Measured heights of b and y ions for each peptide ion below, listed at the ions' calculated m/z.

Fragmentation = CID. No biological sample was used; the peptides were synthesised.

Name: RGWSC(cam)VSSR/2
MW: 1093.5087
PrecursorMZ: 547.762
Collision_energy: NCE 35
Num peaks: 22
175.119 27 y1
214.130 3 b2
224.629 1 y4^2
244.124 8 b4^2
262.151 6 y2
348.161 1 y6^2
349.183 9 y3
373.674 3 b6^2
400.209 7 b3
417.190 11 b7^2
441.200 4 y7^2
448.251 13 y4
460.706 6 b8^2
487.241 16 b4
608.282 9 y5
647.272 34 b5
695.314 25 y6
746.340 62 b6
833.372 49 b7
881.393 27 y7
920.404 62 b8
938.415 100 y8

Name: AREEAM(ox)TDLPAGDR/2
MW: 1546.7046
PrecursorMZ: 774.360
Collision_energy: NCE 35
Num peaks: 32
228.146 1 b2
290.146 1 y2
347.167 1 y3
357.188 1 b3
372.188 1 y7^2
403.179 1 b7^2
418.204 1 y4
460.693 1 b8^2
486.231 6 b4
496.229 1 y9^2
515.257 10 y5
517.235 1 b9^2
557.268 1 b5
565.761 1 b10^2
596.269 1 y11^2
601.280 1 b11^2
628.341 100 y6
687.304 1 b13^2
704.303 1 b6
738.841 1 y13^2
805.351 1 b7
844.416 3 y8
920.378 67 b8
991.451 2 y9
1033.462 8 b9
1062.488 4 y10
1130.515 1 b10
1191.531 1 y11
1201.552 1 b11
1258.573 1 b12
1320.574 2 y12
1373.600 10 b13

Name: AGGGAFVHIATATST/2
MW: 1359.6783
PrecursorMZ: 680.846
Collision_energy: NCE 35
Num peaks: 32
207.098 5 y2
243.109 1 b4
308.145 17 y3
314.146 5 b5
379.182 5 y4
401.209 1 y8^2
461.214 7 b6
480.230 17 y5
491.759 4 b11^2
524.277 2 y10^2
527.277 13 b12^2
551.267 5 y6
559.796 29 y11^2
560.283 29 b7
577.801 95 b13^2
588.306 1 y12^2
616.817 1 y13^2
621.317 32 b14^2
645.328 6 y14^2
664.351 8 y7
697.342 5 b8
801.410 17 y8
810.426 13 b9
881.463 59 b10
900.479 15 y9
982.510 36 b11
1047.547 13 y10
1053.548 100 b12
1118.584 2 y11
1154.595 55 b13
1232.627 1 y13
1241.627 1 b14

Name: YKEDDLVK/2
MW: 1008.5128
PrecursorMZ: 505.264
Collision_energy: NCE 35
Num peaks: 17
147.113 2 y1
246.181 3 y2
292.166 15 b2
295.163 1 y5^2
326.135 1 b5^2
359.265 13 y3
382.677 3 b6^2
421.208 5 b3
423.732 24 y7^2
474.292 13 y4
536.235 5 b4
589.319 12 y5
651.262 13 b5
718.362 100 y6
764.346 5 b6
846.457 6 y7
863.415 16 b7

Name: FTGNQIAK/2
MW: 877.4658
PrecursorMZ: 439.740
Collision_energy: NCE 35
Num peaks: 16
147.113 3 y1
218.150 5 y2
230.150 1 y4^2
249.123 28 b2
306.145 1 b3
315.682 1 y6^2
331.234 2 y3
366.206 3 y7^2
420.188 1 b4
459.293 1 y4
548.246 1 b5
573.336 3 y5
630.357 100 y6
661.330 2 b6
731.405 14 y7
732.367 7 b7

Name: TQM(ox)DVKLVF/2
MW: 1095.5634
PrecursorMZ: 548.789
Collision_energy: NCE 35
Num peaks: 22
166.086 23 y1
230.114 31 b2
253.670 1 y4^2
265.155 16 y2
303.205 1 y5^2
360.173 3 b6^2
360.718 3 y6^2
377.149 5 b3
378.239 4 y3
434.236 8 y7^2
466.250 98 b8^2
492.176 12 b4
498.265 8 y8^2
506.334 24 y4
591.244 56 b5
605.402 11 y5
719.339 18 b6
720.429 22 y6
832.423 77 b7
867.464 82 y7
931.492 100 b8
995.523 1 y8

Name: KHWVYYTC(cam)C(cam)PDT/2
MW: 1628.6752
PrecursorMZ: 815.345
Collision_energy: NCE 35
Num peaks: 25
235.092 1 y2
266.161 9 b2
332.145 26 y3
439.221 1 b6^2
452.240 7 b3
489.745 1 b7^2
492.176 26 y4
551.309 43 b4
649.776 16 b9^2
652.207 16 y5
698.302 8 b10^2
714.372 42 b5
751.297 1 y11^2
753.254 33 y6
755.816 100 b11^2
877.436 52 b6
916.318 30 y7
978.483 18 b7
1079.381 41 y8
1138.514 25 b8
1178.449 8 y9
1298.545 63 b9
1364.529 11 y10
1501.588 1 y11
1510.624 1 b11

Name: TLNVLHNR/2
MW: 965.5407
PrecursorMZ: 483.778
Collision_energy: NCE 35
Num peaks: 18
175.119 9 y1
215.139 17 b2
270.156 4 y4^2
289.162 19 y2
319.690 3 y5^2
329.182 24 b3
376.712 82 y6^2
396.722 1 b7^2
426.221 56 y3
428.250 27 b4
433.254 14 y7^2
539.305 100 y4
541.334 8 b5
638.373 33 y5
678.393 12 b6
752.416 78 y6
792.436 3 b7
865.500 1 y7

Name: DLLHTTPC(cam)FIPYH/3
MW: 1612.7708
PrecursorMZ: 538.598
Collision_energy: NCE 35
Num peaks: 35
156.077 1 y1
208.600 2 y3^2
229.118 5 b2
240.134 1 b4^2
265.142 8 y4^2
290.658 1 b5^2
319.140 2 y2
338.676 10 y5^2
341.182 2 b6^2
342.202 1 b3
389.708 4 b7^2
416.193 99 y3
418.692 1 y6^2
469.724 73 b8^2
479.261 2 b4
529.277 48 y4
543.258 31 b9^2
568.266 1 y9^2
580.309 1 b5
599.800 100 b10^2
636.795 3 y10^2
648.326 1 b11^2
676.345 73 y5
681.357 53 b6
693.337 56 y11^2
729.858 1 b12^2
749.879 1 y12^2
778.409 2 b7
836.376 6 y6
933.429 3 y7
938.440 15 b8
1034.476 1 y8
1085.508 19 b9
1135.524 1 y9
1198.593 1 b10

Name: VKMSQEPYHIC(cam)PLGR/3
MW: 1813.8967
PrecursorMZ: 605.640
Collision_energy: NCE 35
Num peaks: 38
175.119 1 y1
180.109 1 b3^2
228.171 4 b2
232.140 1 y2
287.655 1 b5^2
301.658 1 y5^2
345.224 1 y3
352.176 1 b6^2
358.200 1 y6^2
359.211 3 b3
426.729 3 y7^2
442.277 6 y4
446.243 1 b4
482.234 1 b8^2
508.261 1 y8^2
550.763 6 b9^2
556.787 11 y9^2
574.302 3 b5
602.308 1 y5
621.308 2 y10^2
685.338 3 y11^2
687.321 3 b11^2
703.344 2 b6
715.392 6 y6
728.854 25 y12^2
794.374 100 y13^2
800.397 1 b7
820.900 1 b14^2
852.451 2 y7
858.421 2 y14^2
963.460 2 b8
1015.514 1 y8
1100.519 1 b9
1112.567 2 y9
1213.603 1 b10
1241.609 1 y10
1373.634 1 b11
1456.700 1 y12

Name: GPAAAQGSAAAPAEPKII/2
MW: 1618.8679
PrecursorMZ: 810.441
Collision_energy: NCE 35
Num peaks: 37
226.119 1 b3
245.186 1 y2
297.156 3 b4
368.193 5 b5
373.281 1 y3
455.274 1 y9^2
470.334 43 y4
496.251 7 b6
534.308 1 y11^2
553.273 2 b7
599.376 4 y5
626.848 1 y13^2
640.305 3 b8
662.367 1 y14^2
670.413 2 y6
688.352 1 b16^2
697.886 2 y15^2
711.342 7 b9
733.404 1 y16^2
744.894 40 b17^2
767.466 100 y7
782.379 15 b10
838.503 30 y8
853.416 49 b11
909.540 20 y9
950.469 1 b12
980.578 12 y10
1021.506 10 b13
1067.609 10 y11
1124.631 36 y12
1150.549 65 b14
1247.601 1 b15
1252.690 14 y13
1323.727 10 y14
1375.696 1 b16
1394.764 2 y15
1465.801 1 y16